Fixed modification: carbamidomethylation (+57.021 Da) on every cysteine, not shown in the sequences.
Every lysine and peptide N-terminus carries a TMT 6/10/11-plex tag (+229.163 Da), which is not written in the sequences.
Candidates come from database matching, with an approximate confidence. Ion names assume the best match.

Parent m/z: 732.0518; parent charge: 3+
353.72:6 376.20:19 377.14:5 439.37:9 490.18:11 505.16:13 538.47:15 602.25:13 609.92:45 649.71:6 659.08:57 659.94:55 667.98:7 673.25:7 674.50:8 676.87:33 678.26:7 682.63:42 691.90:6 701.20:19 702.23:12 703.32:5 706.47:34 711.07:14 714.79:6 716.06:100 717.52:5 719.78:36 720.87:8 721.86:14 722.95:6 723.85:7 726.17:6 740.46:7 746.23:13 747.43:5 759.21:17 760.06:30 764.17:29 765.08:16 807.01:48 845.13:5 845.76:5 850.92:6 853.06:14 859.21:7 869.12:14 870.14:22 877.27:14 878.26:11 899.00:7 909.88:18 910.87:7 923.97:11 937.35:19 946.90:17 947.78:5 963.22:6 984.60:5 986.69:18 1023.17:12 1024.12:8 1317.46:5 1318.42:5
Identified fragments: y1 at 376.20; y1 M+1 at 377.14; y6 2+ at 439.37; y2 at 505.16; y9 2+ at 602.25; b9 2+ at 609.92; b10 2+ at 659.08; y4 at 676.87; b11 2+ at 716.06; parent-H2O 3+ at 726.17; y5-H2O at 746.23; b12 2+ at 759.21; y5 at 764.17; y5 M+1 at 765.08; y6-H2O at 859.21; y6 at 877.27; b15 2+ at 909.88; b10 at 1317.46; b10 M+1 at 1318.42
What it could be:
  SGTNCLENLVISN(deam)GEK 0.90
PTMs: deamidation on N13
Formula: C86[13C]8H158N22[15N]2O33S
Calculated monoisotopic mass: 2193.1353 Da
Precursor mass error: -0.8 ppm
Intensity explained: 41%
Backbone bonds with an ion: 7 of 15
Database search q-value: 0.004
From protein: Brefeldin A-inhibited guanine nucleotide-exchange protein 2 (Arfgef2, A2A5R2)
Residues: 1453-1468
Order taken from the database: S1-E7, N8-L9, N13-G14

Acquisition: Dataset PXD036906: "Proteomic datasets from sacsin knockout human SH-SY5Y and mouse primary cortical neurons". Species of origin: Mus musculus. Peptides were produced with trypsin as the protease. Which fragmentation method? CID. Low-resolution MS/MS; allow 0.5 m/z on fragment masses.